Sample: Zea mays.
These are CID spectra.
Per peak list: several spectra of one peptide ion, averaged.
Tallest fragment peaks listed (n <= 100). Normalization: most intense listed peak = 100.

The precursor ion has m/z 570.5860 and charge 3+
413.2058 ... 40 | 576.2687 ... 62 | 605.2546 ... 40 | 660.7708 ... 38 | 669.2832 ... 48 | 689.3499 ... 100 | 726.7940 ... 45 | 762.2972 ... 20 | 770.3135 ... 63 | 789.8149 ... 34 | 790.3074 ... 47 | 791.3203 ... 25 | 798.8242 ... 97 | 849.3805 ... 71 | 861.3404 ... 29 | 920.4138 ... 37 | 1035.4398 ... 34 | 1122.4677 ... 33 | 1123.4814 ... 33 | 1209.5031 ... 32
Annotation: y3 (413.21), y4 (576.27), y5 (689.35), y6 (849.38), y7 (920.41), y8 (1035.44), y9 (1122.47), y10 (1209.50), y10^2 (605.25), y11^2 (669.28), y12^2 (726.79), y13^2 (770.31), y14^2 (798.82), b8 (790.31), b9 (861.34), y11-NH3^2 (660.77), y14-H2O^2 (789.81), b8 isotope (791.32), y9 isotope (1123.48)
ID: LGSDQSSDAC(cam)LYHEK (prob. 99%)
Theoretical neutral mass: 1708.7363 Da | Explained intensity: 98% | Backbone bonds with an ion: 12 of 14